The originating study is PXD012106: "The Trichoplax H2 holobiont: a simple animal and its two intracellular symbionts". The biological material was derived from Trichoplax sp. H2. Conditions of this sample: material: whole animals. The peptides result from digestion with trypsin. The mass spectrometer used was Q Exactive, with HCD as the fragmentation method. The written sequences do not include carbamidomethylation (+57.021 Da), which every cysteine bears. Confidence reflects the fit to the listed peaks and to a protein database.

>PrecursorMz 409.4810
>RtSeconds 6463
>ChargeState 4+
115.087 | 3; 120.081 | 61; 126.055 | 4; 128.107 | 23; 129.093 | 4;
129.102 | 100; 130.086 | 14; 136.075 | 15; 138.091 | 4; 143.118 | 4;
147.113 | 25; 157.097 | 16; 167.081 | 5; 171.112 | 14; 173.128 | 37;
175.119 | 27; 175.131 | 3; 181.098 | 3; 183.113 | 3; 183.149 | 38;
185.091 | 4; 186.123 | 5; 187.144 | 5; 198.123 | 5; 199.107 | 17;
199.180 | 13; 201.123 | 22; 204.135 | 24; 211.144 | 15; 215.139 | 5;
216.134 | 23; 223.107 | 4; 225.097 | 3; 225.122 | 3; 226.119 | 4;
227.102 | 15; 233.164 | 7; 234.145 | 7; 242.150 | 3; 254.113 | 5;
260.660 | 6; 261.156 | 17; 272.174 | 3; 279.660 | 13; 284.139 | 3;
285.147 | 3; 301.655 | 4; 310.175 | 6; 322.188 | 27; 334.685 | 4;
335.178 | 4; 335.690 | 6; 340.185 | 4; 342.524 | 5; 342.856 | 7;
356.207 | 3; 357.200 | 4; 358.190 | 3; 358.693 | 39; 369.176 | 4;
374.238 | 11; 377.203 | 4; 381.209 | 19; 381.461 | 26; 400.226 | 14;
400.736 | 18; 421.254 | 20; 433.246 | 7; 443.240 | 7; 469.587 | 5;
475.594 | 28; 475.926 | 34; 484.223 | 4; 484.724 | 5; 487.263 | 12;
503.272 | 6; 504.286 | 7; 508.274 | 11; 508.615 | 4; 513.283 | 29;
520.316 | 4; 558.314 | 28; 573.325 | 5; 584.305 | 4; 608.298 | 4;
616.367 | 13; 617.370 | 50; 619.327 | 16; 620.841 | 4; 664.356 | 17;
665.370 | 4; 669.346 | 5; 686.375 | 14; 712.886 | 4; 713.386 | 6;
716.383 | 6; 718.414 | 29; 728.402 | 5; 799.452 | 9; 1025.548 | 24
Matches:
1. IPPSSKPEIQHVFR (99%)
Mods: none
Chemical formula: C75H119N21O20
Calculated mass: 1633.8940 Da
Error: +0.5 ppm
Matched intensity: 38%
Backbone bonds with an ion: 12 of 13
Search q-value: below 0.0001
Source protein: Dolichyl-diphosphooligosaccharide--protein glycosyltransferase subunit 2 (TRIADDRAFT_64329, B3SAA0)
Position in protein: 518-531
Precursor neutral mass: 1633.895 Da
Annotation: 120.08 (Imm-F) | 175.12 (y1) | 183.15 (a2) | 211.14 (b2) | 279.66 (y4^2) | 310.18 (y7^3) | 322.19 (y2) | 335.18 (y5-17^2) | 340.19 (int(PEI)) | 342.52 (y8^3) | 369.18 (int(PPSS)) | 381.21 (y13^4) | 381.46 (y13^4 isotope) | 400.23 (y6^2) | 421.25 (y3) | 443.24 (y11^3) | 475.59 (y12^3) | 475.93 (y12^3 isotope) | 513.28 (y8^2) | 558.31 (y4) | 620.84 (y10^2) | 664.36 (y11^2) | 669.35 (y5-17) | 686.38 (y5) | 712.89 (y12^2) | 713.39 (y12^2 isotope) | 799.45 (y6) | 1025.55 (y8)